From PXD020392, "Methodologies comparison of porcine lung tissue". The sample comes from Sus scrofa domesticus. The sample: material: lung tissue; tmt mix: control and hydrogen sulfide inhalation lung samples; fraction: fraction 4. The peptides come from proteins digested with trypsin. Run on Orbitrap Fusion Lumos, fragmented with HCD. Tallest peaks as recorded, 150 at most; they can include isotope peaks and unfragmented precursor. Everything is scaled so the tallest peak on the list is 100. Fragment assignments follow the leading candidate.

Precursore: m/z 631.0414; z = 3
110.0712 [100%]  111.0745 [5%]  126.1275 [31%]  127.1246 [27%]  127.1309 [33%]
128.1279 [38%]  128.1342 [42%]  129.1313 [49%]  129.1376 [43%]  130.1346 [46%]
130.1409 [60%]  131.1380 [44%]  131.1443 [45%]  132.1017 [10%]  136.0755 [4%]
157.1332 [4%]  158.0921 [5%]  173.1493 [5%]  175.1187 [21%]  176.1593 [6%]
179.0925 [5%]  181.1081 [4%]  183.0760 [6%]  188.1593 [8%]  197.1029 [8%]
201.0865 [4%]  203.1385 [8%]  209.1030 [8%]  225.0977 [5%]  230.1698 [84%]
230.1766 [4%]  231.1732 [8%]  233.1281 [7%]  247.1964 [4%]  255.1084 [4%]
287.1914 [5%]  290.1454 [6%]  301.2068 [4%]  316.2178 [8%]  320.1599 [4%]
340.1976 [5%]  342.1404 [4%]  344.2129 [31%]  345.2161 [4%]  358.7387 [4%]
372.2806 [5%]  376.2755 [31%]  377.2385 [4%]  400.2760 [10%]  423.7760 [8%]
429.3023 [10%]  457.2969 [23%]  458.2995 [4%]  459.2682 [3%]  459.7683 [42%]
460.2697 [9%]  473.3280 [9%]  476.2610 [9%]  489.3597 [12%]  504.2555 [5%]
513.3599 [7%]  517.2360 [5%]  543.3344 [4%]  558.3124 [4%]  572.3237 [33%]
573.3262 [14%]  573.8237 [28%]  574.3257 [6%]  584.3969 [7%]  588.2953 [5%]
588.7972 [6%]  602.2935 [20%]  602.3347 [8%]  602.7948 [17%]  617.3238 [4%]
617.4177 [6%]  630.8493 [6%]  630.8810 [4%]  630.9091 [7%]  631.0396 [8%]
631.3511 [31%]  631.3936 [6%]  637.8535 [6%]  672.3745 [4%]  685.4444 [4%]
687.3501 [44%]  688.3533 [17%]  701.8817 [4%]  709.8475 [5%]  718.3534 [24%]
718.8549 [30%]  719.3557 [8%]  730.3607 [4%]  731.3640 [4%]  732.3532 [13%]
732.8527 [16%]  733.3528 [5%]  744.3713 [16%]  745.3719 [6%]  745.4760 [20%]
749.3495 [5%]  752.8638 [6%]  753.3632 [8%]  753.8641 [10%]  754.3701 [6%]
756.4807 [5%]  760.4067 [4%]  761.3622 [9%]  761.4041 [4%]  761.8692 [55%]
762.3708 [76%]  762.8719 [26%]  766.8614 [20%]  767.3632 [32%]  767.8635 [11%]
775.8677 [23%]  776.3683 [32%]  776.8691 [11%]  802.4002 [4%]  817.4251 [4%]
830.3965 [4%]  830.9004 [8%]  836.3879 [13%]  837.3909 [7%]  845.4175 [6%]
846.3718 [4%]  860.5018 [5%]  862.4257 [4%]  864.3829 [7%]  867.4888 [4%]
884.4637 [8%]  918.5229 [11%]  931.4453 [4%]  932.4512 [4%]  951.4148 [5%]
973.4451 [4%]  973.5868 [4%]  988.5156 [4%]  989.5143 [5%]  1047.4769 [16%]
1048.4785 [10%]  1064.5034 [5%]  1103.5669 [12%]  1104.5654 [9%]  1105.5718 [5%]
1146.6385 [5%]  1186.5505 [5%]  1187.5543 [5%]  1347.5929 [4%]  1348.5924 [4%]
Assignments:
y1 +K[TMT6plex]: 376.2755
y2 +I: 489.3597
y3 +Q: 617.4177
y5 +GA: 745.4760
y6 +N[Deamidated]: 860.5018
y7 +L: 973.5868
b2^2+ +[TMT6plex]-K[TMT6plex]E: 358.7387
b4 +SD: 918.5229
b4^2+: 459.7683
b6 +LN[Deamidated]: 1146.6385
b6^2+: 573.8237
b7^2+ +G: 602.3347
b8^2+ +A: 637.8535
b9^2+ +Q: 701.8817
p^3+: 631.0396
tag ion: 230.1698
reporter ion: 126.1275
reporter ion: 127.1246
reporter ion: 127.1309
reporter ion: 128.1279
reporter ion: 128.1342
reporter ion: 129.1313
reporter ion: 129.1376
reporter ion: 130.1346
reporter ion: 130.1409
reporter ion: 131.1380
reporter ion: 131.1443
tag ion isotope: 231.1732
b4^2+ isotope: 460.2697
b6^2+ isotope: 574.3257
ID: [TMT6plex]-K[TMT6plex]ESDLN[Deamidated]GAQIK[TMT6plex]
Confidence in the match: high
Lower-ranked matches: nothing close
Mods: a TMT 6/10/11-plex tag on the N-terminus, a TMT 6/10/11-plex tag on K1, deamidation on N6 and a TMT 6/10/11-plex tag on K11
Elemental formula: C74[13C]12H146N17[15N]3O26
Precursor mass error: -0.4 ppm
Protein's organism: Sus scrofa
Observed mass: 1890.102 Da